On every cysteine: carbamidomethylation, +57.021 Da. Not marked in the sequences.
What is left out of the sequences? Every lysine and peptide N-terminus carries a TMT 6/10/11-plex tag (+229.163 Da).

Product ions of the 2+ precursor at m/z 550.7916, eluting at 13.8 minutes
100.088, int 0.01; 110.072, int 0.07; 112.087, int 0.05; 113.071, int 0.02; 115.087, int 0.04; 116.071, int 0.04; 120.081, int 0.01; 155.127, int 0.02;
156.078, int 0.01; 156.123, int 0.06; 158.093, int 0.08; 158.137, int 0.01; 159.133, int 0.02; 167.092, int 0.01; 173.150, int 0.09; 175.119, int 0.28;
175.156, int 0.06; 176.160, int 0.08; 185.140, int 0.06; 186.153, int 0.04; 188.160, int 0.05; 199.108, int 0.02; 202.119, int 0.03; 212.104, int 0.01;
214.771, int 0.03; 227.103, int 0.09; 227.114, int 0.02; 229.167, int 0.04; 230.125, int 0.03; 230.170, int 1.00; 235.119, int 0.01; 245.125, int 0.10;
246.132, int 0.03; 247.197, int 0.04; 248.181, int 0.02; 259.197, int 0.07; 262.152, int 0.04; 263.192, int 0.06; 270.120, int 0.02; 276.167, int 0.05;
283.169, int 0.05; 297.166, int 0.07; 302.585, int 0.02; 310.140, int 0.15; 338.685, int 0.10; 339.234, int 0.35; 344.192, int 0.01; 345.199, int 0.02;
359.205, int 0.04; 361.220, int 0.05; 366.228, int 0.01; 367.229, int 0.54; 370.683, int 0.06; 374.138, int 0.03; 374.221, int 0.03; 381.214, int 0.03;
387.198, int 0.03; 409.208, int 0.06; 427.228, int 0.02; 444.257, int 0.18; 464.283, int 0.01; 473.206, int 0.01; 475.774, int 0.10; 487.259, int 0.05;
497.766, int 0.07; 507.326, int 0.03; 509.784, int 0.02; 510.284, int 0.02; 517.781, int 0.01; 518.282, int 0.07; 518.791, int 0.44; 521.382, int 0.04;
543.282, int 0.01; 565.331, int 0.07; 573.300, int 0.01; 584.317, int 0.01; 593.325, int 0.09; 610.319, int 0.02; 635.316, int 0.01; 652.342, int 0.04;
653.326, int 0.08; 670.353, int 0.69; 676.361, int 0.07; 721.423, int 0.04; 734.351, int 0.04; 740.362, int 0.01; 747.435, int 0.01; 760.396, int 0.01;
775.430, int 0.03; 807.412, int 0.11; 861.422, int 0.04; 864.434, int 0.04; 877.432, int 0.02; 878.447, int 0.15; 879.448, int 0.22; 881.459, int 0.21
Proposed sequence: HPEM[Oxidation]VSR (prob. 0.99)
Modifications: oxidation on M4
Precursor mass error: +3.6 ppm
Bonds covered: 6 of 6
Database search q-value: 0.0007
Protein's organism: Mus musculus
Measured neutral mass: 1099.569 Da
Order taken from the database: none
Ion assignments: Imm-H = 110.072 | Imm-R-NH3 = 112.087 | y1-NH3 = 158.093 | y1 = 175.119 | whole tag = 230.170 | y2-NH3 = 245.125 | y2 = 262.152 | a1 = 339.234 | y3-NH3 = 344.192 | y3 = 361.220 | b1 = 367.229 | b4++ = 370.683 | internal PEM[Oxidation] = 374.138 | y4-CH4SO = 444.257 | b2 = 464.283 | internal PEM[Oxidation]V = 473.206 | parent-CH4SO++ = 518.791 | a3 = 565.331 | y5-CH4SO = 573.300 | b3 = 593.325 | y6-CH4SO = 670.353 | b4-CH4SO = 676.361 | y6 = 734.351 | b4 = 740.362 | b5-CH4SO = 775.430

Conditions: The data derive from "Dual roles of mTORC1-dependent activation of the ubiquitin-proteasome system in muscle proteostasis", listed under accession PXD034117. Sample: Mus musculus. Experimental condition: material: skeletal muscle. Proteolysis was carried out with trypsin. Analysis was carried out on Q Exactive HF.